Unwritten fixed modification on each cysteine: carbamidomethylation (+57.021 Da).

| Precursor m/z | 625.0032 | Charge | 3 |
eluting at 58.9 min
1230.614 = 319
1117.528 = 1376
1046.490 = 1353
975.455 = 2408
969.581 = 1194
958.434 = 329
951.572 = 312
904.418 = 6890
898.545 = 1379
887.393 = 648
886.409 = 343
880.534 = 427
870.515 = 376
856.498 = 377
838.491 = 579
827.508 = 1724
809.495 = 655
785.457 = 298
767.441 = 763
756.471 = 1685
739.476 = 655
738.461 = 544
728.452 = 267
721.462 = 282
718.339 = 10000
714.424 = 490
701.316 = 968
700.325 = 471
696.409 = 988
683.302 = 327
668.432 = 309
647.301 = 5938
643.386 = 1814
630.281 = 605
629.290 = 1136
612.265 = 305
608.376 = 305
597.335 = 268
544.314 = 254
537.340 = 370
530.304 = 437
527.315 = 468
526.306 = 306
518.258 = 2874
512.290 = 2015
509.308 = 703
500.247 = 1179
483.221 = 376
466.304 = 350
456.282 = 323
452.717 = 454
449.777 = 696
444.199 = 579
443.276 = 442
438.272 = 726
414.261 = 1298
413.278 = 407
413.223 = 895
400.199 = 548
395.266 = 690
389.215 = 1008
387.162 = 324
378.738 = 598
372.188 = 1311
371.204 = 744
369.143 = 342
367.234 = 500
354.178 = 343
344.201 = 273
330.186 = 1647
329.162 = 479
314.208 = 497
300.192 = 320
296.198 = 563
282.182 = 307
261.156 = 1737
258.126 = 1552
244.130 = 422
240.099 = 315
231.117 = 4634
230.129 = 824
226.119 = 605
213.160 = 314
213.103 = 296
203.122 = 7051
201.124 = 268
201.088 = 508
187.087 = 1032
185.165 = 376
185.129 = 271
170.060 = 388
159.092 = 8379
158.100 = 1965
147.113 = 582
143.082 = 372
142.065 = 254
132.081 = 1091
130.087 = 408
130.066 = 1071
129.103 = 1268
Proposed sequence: MVVLSLIAAAWAEEQNK
Match confidence: 99%
PTMs: none | Monoisotopic mass: 1871.9815 Da | Precursor mass error: +3.3 ppm | Explained intensity: 79% | Taxon: Homo sapiens | Measured neutral mass: 1871.988 Da | Residues whose order the peaks leave open: M1-V2, L4-S5
Peak assignments:
147.113: y1
261.156: y2
389.215: y3
518.258: y4
647.301: y5
718.339: y6
904.418: y7
452.717: y7++
975.455: y8
1046.490: y9
1117.528: y10
1230.614: y11
231.117: b2
330.186: b3
530.304: b5
643.386: b6
756.471: b7
827.508: b8
898.545: b9
969.581: b10
129.103: y1-H2O
130.087: y1-NH3
244.130: y2-NH3
371.204: y3-H2O
372.188: y3-NH3
500.247: y4-H2O
629.290: y5-H2O
630.281: y5-NH3
700.325: y6-H2O
701.316: y6-NH3
886.409: y7-H2O
887.393: y7-NH3
444.199: y7-NH3++
958.434: y8-NH3
213.103: b2-H2O
512.290: b5-H2O
738.461: b7-H2O
809.495: b8-H2O
880.534: b9-H2O
951.572: b10-H2O
203.122: a2
143.082: internal AA
185.129: internal IA
185.165: internal VL-CO
201.088: internal AE
201.124: internal LS
213.160: internal VL
230.129: internal AW-CO
258.126: internal AW
282.182: internal VLS-H2O
296.198: internal LSL-H2O
300.192: internal VLS
314.208: internal LSL
329.162: internal AAW
400.199: internal AAAW
413.278: internal VLSL
159.092: imm. W

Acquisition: The analysed material came from Homo sapiens. Fragmentation method: HCD.